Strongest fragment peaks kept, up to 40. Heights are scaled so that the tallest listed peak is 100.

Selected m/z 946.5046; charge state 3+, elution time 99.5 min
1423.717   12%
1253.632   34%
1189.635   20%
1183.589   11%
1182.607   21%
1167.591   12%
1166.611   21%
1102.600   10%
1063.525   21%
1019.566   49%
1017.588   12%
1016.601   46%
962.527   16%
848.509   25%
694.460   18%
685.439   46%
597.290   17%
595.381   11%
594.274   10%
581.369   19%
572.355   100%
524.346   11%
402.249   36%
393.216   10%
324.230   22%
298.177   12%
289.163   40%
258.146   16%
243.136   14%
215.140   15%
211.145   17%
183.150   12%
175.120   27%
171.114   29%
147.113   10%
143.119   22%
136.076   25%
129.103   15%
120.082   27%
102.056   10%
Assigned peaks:
102.056	E immonium
136.076	Y immonium
143.119	a2
171.114	b2
175.120	y1
183.150	internal PL-CO
211.145	internal PL
215.140	internal LT
258.146	b3
289.163	y2
298.177	internal SPL
324.230	internal PLL
402.249	y3
572.355	y5
581.369	b6
685.439	y6
694.460	b7
848.509	y7
1019.566	y9
1063.525	y20-H2O++
1102.600	y10-CH4SO
1166.611	y10
1189.635	y11-CH4SO
1253.632	y11
Call: AVSPLLLTTTNSSEGLSM(ox)GNYIGLINR (confidence 99%)
Mods: oxidation on M18
Molecular formula: C122H205N33O42S
Precursor error: +9.8 ppm
Backbone bonds with an ion: 13 of 26
Protein: Interferon-induced, double-stranded RNA-activated protein kinase (EIF2AK2, P19525)
Residues: 81-107
Organism: Homo sapiens
Measured neutral mass: 2836.492 Da

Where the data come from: Sample from Homo sapiens. The sample: strain: U-2 OS; material: cells. enzyme=trypsin. Spectra were acquired by HCD fragmentation; the instrument was Q Exactive HF.